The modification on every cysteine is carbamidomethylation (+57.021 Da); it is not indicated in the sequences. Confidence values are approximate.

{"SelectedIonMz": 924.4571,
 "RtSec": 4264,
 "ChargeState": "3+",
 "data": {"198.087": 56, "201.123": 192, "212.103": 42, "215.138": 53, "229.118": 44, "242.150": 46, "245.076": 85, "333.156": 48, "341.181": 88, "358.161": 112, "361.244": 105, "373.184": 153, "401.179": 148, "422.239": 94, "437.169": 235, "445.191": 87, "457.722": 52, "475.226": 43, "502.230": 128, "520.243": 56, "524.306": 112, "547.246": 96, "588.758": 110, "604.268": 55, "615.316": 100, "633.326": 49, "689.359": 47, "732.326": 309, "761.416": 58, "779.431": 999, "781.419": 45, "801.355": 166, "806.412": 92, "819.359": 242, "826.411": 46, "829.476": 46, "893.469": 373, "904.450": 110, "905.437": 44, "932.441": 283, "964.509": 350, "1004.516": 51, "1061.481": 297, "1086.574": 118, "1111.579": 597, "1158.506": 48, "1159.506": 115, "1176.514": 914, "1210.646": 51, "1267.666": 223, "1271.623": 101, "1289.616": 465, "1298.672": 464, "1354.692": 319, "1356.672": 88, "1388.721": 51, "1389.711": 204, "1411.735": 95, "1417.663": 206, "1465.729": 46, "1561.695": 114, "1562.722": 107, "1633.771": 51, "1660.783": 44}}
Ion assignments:
  361.244 y3 +TLK
  524.306 y4 +Y
  779.431 y7 +PGT
  893.469 y8 +N
  964.509 y9 +A
  1111.579 y10 +F
  1210.646 y11 +V
  1267.666 y12 +G
  1354.692 y13 +S
  373.184 b3 +RTD
  547.246 b5 +SS
  604.268 b6 +G
  732.326 b7 +Q
  819.359 b8 +S
  932.441 b9 +L
  1061.481 b10 +E
  1176.514 b11 +D
  588.758 b11++
  1417.663 b13 +LQ
  1561.695 b15 +SG
  1660.783 b16 +V
  761.416 y7-H2O
  1465.729 y14-NH3
  801.355 b8-H2O
  401.179 b8-H2O++
  457.722 b9-H2O++
  1158.506 b11-H2O
  904.450 a9
  201.123 internal SL
  212.103 internal NP
  215.138 internal TL
  229.118 internal DL
  242.150 internal LQ
  245.076 internal ED
  333.156 internal FAN
  358.161 internal LED
  445.191 internal SLED
  520.243 internal PGTYT
  633.326 internal PGTYTL
Leading candidate: RTDSSGQSLEDLQSGVFANPGTYTLK
Posterior probability: 99%
Alternative assignments: n/a
Chemical formula: C118H187N33O44 | Monoisotopic mass: 2770.3410 Da | Precursor mass error: +3.1 ppm | Intensity explained: 71% | Taxon: Dreissena polymorpha | Precursor neutral mass: 2770.349 Da

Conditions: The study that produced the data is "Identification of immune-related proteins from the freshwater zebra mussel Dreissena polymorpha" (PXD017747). Taxonomy: Dreissena polymorpha. The study looks for immune proteins of the zebra mussel Dreissena polymorpha by exposing pooled hemolymph ex vivo for 4 h to the protozoan Cryptosporidium parvum or to RNA poly I:C (a virus mimic), against unexposed controls. Hemocytes and plasma were analysed separately by label-free shotgun proteomics, with five replicates per condition and compartment. Digestion of the proteins employed trypsin. Instrument | Q Exactive HF.